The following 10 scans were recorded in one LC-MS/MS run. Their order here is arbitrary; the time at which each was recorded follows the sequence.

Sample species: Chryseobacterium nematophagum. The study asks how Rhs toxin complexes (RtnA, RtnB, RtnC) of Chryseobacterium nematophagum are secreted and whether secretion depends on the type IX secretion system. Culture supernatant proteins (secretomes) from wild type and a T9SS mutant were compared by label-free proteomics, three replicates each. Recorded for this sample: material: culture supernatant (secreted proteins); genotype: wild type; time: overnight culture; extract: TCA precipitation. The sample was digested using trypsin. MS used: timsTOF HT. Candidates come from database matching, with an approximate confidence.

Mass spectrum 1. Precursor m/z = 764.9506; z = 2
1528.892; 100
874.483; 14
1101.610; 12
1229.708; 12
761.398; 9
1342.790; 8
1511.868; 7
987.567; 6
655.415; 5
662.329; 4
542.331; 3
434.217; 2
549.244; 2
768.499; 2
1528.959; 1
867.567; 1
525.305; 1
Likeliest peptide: SVIKNIIVLDMAGR
How sure: 0.99
Matched peaks: y4+ = 434.217, b5-NH3+ = 525.305, b5+ = 542.331, y5+ = 549.244, b6+ = 655.415, y6+ = 662.329, y7+ = 761.398, b7+ = 768.499, b8+ = 867.567, y8+ = 874.483, y9+ = 987.567, y10+ = 1101.610, y11+ = 1229.708, y12+ = 1342.790, precursor+ = 1528.892
Elution time: 46.0 minutes

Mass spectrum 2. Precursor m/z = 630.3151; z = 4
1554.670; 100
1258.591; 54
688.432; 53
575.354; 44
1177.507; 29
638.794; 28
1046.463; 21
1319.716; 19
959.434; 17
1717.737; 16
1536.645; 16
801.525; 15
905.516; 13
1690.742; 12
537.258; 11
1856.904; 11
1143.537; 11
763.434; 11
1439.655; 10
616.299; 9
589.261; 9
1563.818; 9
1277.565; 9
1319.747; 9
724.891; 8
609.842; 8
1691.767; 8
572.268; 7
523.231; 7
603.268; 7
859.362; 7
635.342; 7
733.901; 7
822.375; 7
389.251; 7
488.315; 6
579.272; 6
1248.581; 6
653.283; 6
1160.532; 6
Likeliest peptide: AHLTDDQHQMVYDYLISVNKK
How sure: 0.99
Matched peaks: y3+ = 389.251, y4+ = 488.315, y5+ = 575.354, b10++ = 589.261, b11++ = 638.794, b6+ = 653.283, y6+ = 688.432, y7+ = 801.525, b14++ = 859.362, b9+ = 1046.463, b10+ = 1177.507, b12+ = 1439.655, b13-H2O+ = 1536.645, b13+ = 1554.670, b14+ = 1717.737
Elution time: 40.0 minutes

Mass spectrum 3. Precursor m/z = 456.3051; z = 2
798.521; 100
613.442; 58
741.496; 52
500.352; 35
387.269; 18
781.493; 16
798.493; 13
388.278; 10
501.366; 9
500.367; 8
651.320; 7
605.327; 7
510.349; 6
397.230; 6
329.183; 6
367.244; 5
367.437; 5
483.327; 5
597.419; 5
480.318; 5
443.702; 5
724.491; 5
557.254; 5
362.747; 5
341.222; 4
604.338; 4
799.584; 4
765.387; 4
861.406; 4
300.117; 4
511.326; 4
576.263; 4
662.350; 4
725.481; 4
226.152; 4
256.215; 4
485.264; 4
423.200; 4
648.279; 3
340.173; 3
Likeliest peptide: VAQILVIR
How sure: 0.95
Matched peaks: y3+ = 387.269, y4-NH3+ = 483.327, y4+ = 500.352, y5+ = 613.442, y6+ = 741.496
Elution time: 41.2 minutes

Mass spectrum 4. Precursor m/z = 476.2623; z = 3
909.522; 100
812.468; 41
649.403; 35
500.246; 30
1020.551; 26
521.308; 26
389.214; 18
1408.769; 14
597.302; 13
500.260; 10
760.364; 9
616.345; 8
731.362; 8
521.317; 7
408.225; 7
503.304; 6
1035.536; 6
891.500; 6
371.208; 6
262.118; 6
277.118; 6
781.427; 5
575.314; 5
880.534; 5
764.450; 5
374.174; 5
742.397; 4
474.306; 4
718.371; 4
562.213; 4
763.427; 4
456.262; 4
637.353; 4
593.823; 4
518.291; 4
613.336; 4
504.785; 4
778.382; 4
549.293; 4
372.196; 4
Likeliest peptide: QIFEPYKINFK
How sure: 0.99
Matched peaks: int NF = 262.118, int FE = 277.118, b3-H2O+ = 371.208, b3-NH3+ = 372.196, int FEP = 374.174, b3+ = 389.214, y3+ = 408.225, b4-H2O+ = 500.246, y4+ = 521.308, b5-H2O+ = 597.302, int PYKIN = 616.345, y5+ = 649.403, b6-H2O+ = 760.364, b6+ = 778.382, y6+ = 812.468, y7+ = 909.522, y8-H2O+ = 1020.551
Elution time: 40.8 minutes

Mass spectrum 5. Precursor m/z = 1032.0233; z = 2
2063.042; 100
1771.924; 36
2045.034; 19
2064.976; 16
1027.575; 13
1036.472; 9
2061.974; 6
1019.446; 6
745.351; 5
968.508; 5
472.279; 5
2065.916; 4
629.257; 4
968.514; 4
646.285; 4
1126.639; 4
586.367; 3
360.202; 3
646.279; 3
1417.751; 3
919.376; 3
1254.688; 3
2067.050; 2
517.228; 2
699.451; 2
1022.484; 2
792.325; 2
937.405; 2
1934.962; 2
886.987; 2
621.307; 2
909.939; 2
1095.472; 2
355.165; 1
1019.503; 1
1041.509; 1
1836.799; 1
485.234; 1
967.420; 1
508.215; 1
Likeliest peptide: QYPAGEYQVPC(cam)ALIIGQR
How sure: 0.99
Matched peaks: y3+ = 360.202, y5+ = 586.367, b6-NH3+ = 629.257, b6+ = 646.285, y6+ = 699.451, b7-NH3+ = 792.325, b8+ = 937.405, b9-NH3+ = 1019.446, y9+ = 1027.575, b9+ = 1036.472, y10+ = 1126.639, y11+ = 1254.688, y12+ = 1417.751, y16+ = 1771.924, y17+ = 1934.962, precursor+ = 2063.042
Elution time: 47.0 minutes

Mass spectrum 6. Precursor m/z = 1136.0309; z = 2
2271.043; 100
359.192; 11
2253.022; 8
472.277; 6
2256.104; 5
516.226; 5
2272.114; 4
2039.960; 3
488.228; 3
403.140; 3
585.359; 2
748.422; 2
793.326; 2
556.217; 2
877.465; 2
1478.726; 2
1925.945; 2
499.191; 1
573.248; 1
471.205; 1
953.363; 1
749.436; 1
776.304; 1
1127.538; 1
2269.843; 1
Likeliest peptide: C(cam)ANGIGGYC(cam)DNVLEYLLPDK
How sure: 0.99
Matched peaks: y3+ = 359.192, b4+ = 403.140, y4+ = 472.277, a5+ = 488.228, b5-NH3+ = 499.191, b5+ = 516.226, b6-NH3+ = 556.217, b6+ = 573.248, y5+ = 585.359, y6+ = 748.422, b8-NH3+ = 776.304, b8+ = 793.326, y7+ = 877.465, b9+ = 953.363, y12+ = 1478.726, y17+ = 1925.945, y18+ = 2039.960, precursor+ = 2271.043
Elution time: 60.8 minutes

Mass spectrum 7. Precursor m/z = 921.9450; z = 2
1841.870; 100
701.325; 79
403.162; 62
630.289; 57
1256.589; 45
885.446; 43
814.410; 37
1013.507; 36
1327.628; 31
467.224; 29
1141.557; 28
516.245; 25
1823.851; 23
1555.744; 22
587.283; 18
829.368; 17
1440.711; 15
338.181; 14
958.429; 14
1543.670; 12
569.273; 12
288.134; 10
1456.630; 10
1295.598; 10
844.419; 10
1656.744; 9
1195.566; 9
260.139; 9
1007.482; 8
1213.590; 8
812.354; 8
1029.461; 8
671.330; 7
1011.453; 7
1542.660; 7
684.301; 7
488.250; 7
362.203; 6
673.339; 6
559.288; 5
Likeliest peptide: TWDLADQQALAYEYR
How sure: 0.99
Matched peaks: a2+ = 260.139, b2+ = 288.134, y2+ = 338.181, b3+ = 403.162, y3+ = 467.224, a4+ = 488.250, b4+ = 516.245, a5+ = 559.288, b5-H2O+ = 569.273, b5+ = 587.283, y4+ = 630.289, b6-H2O+ = 684.301, y5+ = 701.325, b7-H2O+ = 812.354, y6+ = 814.410, y7+ = 885.446, b8+ = 958.429, b9-H2O+ = 1011.453, y8+ = 1013.507, b9+ = 1029.461, y9+ = 1141.557, b11-H2O+ = 1195.566, b11+ = 1213.590, y10+ = 1256.589, y11+ = 1327.628, y12+ = 1440.711, y13+ = 1555.744
Elution time: 45.2 minutes

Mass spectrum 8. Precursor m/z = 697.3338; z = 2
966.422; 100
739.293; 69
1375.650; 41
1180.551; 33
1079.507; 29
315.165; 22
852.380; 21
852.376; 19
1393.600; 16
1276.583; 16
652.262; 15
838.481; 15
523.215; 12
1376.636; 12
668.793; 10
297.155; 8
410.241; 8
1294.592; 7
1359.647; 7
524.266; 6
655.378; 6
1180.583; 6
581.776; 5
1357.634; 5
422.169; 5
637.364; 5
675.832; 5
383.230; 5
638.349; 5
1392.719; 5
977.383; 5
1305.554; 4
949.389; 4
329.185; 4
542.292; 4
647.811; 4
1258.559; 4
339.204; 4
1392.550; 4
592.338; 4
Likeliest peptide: VNTINLSETC(cam)DK
How sure: 0.99
Matched peaks: b3-H2O+ = 297.155, b3+ = 315.165, int NTI = 329.185, b4-H2O+ = 410.241, y3+ = 422.169, y4+ = 523.215, b5+ = 542.292, y10-H2O++ = 581.776, b6-H2O+ = 637.364, b6-NH3+ = 638.349, y11++ = 647.811, y5+ = 652.262, b6+ = 655.378, y6+ = 739.293, y7+ = 852.376, y8-NH3+ = 949.389, y8+ = 966.422, y9+ = 1079.507, y10+ = 1180.551, y11-H2O+ = 1276.583, y11+ = 1294.592
Elution time: 28.4 minutes

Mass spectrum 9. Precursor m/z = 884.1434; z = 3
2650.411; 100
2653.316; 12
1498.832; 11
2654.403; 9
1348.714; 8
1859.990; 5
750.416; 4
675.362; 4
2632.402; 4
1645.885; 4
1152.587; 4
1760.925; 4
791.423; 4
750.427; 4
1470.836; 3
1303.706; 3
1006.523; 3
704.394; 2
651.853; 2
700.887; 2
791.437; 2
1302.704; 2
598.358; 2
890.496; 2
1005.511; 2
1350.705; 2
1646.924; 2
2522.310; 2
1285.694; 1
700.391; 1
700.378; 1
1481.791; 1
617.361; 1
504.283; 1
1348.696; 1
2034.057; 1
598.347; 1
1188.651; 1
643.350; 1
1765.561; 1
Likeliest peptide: KNEIIKEVYANPVFDVSSINVSGK
How sure: 0.99
Matched peaks: y5+ = 504.283, b5+ = 598.358, y6+ = 617.361, b11-NH3++ = 643.350, b11++ = 651.853, b12++ = 700.378, y7+ = 704.394, y8+ = 791.423, y9+ = 890.496, y10+ = 1005.511, y11+ = 1152.587, b10+ = 1188.651, b11-NH3+ = 1285.694, b11+ = 1302.704, y13+ = 1348.714, a13+ = 1470.836, b13-NH3+ = 1481.791, b13+ = 1498.832, b14+ = 1645.885, b15+ = 1760.925, b16+ = 1859.990, b18+ = 2034.057, y23+ = 2522.310, precursor+ = 2650.411
Elution time: 47.1 minutes

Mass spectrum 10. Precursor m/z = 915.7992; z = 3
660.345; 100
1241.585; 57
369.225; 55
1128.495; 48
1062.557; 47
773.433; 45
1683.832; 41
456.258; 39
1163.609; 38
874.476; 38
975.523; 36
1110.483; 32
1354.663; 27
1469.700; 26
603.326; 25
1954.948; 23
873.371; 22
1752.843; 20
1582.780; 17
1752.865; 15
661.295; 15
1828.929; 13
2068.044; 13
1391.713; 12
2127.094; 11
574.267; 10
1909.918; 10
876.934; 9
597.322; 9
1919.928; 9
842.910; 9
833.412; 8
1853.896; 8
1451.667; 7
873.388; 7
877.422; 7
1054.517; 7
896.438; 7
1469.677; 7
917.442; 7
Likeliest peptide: IGMGTNSPDPSAILDLTSTTLGFSPPR
How sure: 0.99
Matched peaks: y3+ = 369.225, y4+ = 456.258, b6+ = 574.267, int PSAILD = 597.322, y5+ = 603.326, y6+ = 660.345, b7+ = 661.295, y7+ = 773.433, b9+ = 873.371, y8+ = 874.476, y9+ = 975.523, y10+ = 1062.557, b12-H2O+ = 1110.483, b12+ = 1128.495, y11+ = 1163.609, b13+ = 1241.585, b14+ = 1354.663, y13+ = 1391.713, b15-H2O+ = 1451.667, b15+ = 1469.700, b16+ = 1582.780, b17+ = 1683.832, b18-H2O+ = 1752.843, b19-H2O+ = 1853.896, b20-H2O+ = 1954.948, b21-H2O+ = 2068.044
Elution time: 67.2 minutes